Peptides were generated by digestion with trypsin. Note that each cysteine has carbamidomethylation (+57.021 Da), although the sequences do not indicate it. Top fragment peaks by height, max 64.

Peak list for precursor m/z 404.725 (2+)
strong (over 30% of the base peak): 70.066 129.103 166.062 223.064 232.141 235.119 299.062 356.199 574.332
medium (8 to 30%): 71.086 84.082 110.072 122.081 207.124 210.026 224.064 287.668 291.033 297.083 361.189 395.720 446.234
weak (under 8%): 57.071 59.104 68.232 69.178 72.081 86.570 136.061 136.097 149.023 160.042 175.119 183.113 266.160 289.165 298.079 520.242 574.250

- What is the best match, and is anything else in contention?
  PHKVDGR (95%)

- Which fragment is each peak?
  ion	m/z
imm. P	70.066
imm. V	72.081
imm. K-NH3	84.082
imm. H	110.072
y1	175.119
a2	207.124
y2	232.141
b2	235.119
int(HK)	266.160
y5++	287.668
y6++	356.199
parent-H2O++	395.720
y4	446.234
y5	574.332